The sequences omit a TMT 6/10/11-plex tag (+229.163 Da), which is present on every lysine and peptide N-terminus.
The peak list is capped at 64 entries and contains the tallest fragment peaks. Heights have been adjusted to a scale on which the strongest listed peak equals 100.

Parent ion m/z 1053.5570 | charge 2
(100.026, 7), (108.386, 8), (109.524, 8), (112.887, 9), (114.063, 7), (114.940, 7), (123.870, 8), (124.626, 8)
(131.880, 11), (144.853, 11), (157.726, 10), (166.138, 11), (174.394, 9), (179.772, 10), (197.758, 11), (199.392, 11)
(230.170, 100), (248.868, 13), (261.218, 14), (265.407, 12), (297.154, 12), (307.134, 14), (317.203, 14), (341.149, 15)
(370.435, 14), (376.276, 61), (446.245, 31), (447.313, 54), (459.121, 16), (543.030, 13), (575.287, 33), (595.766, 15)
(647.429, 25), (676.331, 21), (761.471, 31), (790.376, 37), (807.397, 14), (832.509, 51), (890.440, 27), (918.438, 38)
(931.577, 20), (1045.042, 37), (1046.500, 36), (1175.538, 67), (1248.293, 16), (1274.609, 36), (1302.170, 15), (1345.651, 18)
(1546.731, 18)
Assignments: y1 +K 376.276, y2 +A 447.313, y4 +SL 647.429, y5 +N 761.471, y6 +A 832.509, y7 +V 931.577, b1 +S 317.203, b2 +E 446.245, b3 +E 575.287, b4 +T 676.331, b5 +N 790.376, b6 +Q 918.438, b7 +Q 1046.500, b8 +E 1175.538, b9 +V 1274.609, b10 +A 1345.651, b12 +NS 1546.731, a6 890.440, precursor-NH3++ 1045.042, cleaved tag 230.170
Ranking:
1) SEETNQQEVANSLAK [secure]
Modified residues: only the fixed ones; Formula: C82[13C]8H150N22[15N]2O33; Explained intensity: 70%; Protein match: DnaJ heat shock protein family (Hsp40) member C13 (DNAJC13, A0A8C0Z3Q4); Location: 1571-1585; Neutral mass: 2105.099 Da

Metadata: The origin of the sample is Canis lupus familiaris. The sample: strain: MDCK-II. The digest was prepared with trypsin. Which instrument? Orbitrap Fusion Lumos.